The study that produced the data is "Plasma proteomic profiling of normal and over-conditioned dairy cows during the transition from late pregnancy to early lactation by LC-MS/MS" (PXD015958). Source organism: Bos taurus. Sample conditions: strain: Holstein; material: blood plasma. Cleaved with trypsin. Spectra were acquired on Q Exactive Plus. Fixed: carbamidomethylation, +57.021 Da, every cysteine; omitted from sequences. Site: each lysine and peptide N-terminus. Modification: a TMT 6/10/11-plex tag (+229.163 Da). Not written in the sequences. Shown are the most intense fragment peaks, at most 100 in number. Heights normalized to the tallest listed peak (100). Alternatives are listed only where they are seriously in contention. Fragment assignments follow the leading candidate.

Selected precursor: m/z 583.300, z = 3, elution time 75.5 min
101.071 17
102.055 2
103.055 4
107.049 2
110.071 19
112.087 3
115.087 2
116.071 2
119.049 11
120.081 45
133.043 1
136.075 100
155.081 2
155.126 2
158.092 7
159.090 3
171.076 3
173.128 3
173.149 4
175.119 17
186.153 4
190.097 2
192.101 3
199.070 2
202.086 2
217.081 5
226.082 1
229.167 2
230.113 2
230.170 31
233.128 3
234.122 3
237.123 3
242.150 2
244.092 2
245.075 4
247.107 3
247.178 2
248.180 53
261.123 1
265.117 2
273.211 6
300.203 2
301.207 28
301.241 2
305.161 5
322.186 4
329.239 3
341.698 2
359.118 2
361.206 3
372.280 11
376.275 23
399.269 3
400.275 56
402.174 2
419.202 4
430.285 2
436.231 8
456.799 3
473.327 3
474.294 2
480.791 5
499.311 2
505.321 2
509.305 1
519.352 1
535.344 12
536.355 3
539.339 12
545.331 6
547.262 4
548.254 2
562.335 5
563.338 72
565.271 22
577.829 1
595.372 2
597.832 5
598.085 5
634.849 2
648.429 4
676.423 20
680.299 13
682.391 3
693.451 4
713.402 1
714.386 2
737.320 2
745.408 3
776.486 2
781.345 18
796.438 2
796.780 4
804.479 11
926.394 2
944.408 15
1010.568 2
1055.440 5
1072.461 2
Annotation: [(175.12, "y1 +R"), (322.19, "y2 +F"), (436.23, "y3 +N"), (565.27, "y4 +E"), (680.30, "y5 +D"), (781.35, "y6 +T"), (944.41, "y7 +Y"), (1072.46, "y8 +Q"), (301.21, "b1 +A"), (400.28, "b2 +V"), (563.34, "b3 +Y"), (676.42, "b4 +L"), (804.48, "b5 +Q"), (158.09, "y1-NH3"), (305.16, "y2-NH3"), (419.20, "y3-NH3"), (547.26, "y4-H2O"), (926.39, "y7-H2O"), (1055.44, "y8-NH3"), (545.33, "b3-H2O"), (273.21, "a1"), (372.28, "a2"), (535.34, "a3"), (648.43, "a4"), (776.49, "a5"), (199.07, "internal TD-H2O"), (217.08, "internal TD"), (226.08, "internal EN-H2O"), (237.12, "internal YT-CO"), (242.15, "internal LQ"), (244.09, "internal EN"), (245.08, "internal DE"), (247.11, "internal YT-H2O"), (265.12, "internal YT"), (359.12, "internal DEN"), (101.07, "Q immonium"), (102.06, "E immonium"), (112.09, "R-NH3 immonium"), (120.08, "F immonium"), (136.08, "Y immonium"), (230.17, "intact tag")]
Call: AVYLQYTDENFR (confidence 0.99)
Modifications: only the fixed ones
Calculated monoisotopic mass: 1746.8780 Da
Share of listed intensity explained: 70%
Bonds covered: 11 of 11
Precursor neutral mass: 1746.878 Da